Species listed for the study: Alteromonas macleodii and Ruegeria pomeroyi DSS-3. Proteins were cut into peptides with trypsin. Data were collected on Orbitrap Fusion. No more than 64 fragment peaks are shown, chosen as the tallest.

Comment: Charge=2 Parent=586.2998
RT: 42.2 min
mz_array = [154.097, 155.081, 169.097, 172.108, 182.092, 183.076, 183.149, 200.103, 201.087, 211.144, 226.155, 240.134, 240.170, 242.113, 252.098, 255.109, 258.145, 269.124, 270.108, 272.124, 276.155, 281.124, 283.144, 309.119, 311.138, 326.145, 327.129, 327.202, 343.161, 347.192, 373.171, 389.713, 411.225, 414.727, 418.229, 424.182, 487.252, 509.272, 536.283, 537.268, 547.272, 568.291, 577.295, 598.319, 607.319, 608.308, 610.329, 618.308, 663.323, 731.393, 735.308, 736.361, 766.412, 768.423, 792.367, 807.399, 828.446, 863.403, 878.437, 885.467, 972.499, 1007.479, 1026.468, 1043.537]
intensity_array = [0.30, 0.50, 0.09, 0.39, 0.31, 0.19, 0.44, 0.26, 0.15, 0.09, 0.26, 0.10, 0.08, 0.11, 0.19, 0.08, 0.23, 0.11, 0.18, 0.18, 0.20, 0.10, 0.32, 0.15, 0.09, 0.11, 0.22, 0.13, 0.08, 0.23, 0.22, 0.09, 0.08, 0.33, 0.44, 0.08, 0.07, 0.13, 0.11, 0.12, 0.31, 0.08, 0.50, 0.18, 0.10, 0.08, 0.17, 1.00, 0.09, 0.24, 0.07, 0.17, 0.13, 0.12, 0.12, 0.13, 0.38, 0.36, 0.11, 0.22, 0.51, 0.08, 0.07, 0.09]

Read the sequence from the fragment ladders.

The precursor at m/z 586.2998 with charge 2+ has a neutral mass of 1170.585 Da.

y ions, from the C-terminus, starting at water plus a proton (19.018):
y2 276.155: +257.137 = possibly E + K, or R + T
y3 347.192: +71.037 = A
y4 418.229: +71.037 = A
y5 547.272: +129.043 = E
y6 618.308: +71.036 = A
y7 731.393: +113.085 = L/I
y8 828.446: +97.053 = P
y9 885.467: +57.021 = G
y10 972.499: +87.032 = S
y11 1043.537: +71.038 = A
Taking the last y ion from MH+ leaves 128.06 = Q

Result: QASGPLAEAA[257.137 Da], incomplete where a mass is shown. Read L as L or I.

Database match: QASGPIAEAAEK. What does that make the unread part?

Gap 257.137 -> EK (257.138)
Its calculated mass is 1170.588 Da, and the precursor gives 1170.585.

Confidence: very strong
Assigned peaks: internal GP = 155.08, a2 = 172.11, b2-H2O = 182.09, b2-NH3 = 183.08, internal PI-CO = 183.15, b2 = 200.10, internal AE = 201.09, internal PI = 211.14, internal SGP = 242.11, y2-H2O = 258.15, b3-H2O = 269.12, b3-NH3 = 270.11, internal AEA = 272.12, y2 = 276.16, b4-H2O = 326.15, b4-NH3 = 327.13, internal AEAA = 343.16, y3 = 347.19, internal PIAE = 411.23, y8++ = 414.73, y4 = 418.23, b5-NH3 = 424.18, b6-H2O = 536.28, b6-NH3 = 537.27, y5 = 547.27, precursor-H2O++ = 577.30, b7-H2O = 607.32, b7-NH3 = 608.31, y6 = 618.31, y7 = 731.39, b8-H2O = 736.36, b9-H2O = 807.40, y8 = 828.45, b10-H2O = 878.44, y9 = 885.47, y10 = 972.50, b11-H2O = 1007.48, y11 = 1043.54
Looks chimeric with: FYAEMDRNK [z=2] - b2 = 311.14, y5 = 663.32, y6 = 792.37, y7 = 863.40, y8 = 1026.47